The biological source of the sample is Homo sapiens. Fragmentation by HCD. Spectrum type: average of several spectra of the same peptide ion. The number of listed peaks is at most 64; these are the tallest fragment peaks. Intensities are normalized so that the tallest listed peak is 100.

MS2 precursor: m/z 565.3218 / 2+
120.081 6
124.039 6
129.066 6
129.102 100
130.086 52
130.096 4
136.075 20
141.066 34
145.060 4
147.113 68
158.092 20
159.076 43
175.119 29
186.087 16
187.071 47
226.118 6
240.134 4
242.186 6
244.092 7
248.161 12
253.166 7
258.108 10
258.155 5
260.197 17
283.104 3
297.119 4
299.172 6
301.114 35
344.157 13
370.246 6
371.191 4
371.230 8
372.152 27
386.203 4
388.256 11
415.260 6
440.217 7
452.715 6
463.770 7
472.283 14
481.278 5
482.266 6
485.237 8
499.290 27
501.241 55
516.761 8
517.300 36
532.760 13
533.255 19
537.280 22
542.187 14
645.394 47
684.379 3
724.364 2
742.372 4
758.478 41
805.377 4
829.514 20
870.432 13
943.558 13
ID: NWALKEQLK (99%)
Modified residues: none; Chemical formula: C52H84N14O14; Calculated monoisotopic mass: 1128.6291 Da
Peaks accounted for:
120.081 6 none
124.039 6 none
129.066 6 none
129.102 100 y1-18
130.086 52 y1-17
130.096 4 none
136.075 20 none
141.066 34 none
145.060 4 none
147.113 68 y1
158.092 20 none
159.076 43 none
175.119 29 none
186.087 16 none
187.071 47 none
226.118 6 none
240.134 4 none
242.186 6 y2-18
244.092 7 none
248.161 12 none
253.166 7 none
258.108 10 none
258.155 5 none
260.197 17 y2
283.104 3 none
297.119 4 none
299.172 6 none
301.114 35 none
344.157 13 none
370.246 6 y3-18
371.191 4 EQL internal
371.230 8 y3-17
372.152 27 none
386.203 4 KEQ internal
388.256 11 y3
415.260 6 y7^2+
440.217 7 none
452.715 6 none
463.770 7 none
472.283 14 none
481.278 5 none
482.266 6 none
485.237 8 none
499.290 27 y4-18
501.241 55 none
516.761 8 none
517.300 36 y4
532.760 13 none
533.255 19 none
537.280 22 none
542.187 14 none
645.394 47 y5
684.379 3 none
724.364 2 b6-18
742.372 4 none
758.478 41 y6
805.377 4 none
829.514 20 y7
870.432 13 b7
943.558 13 none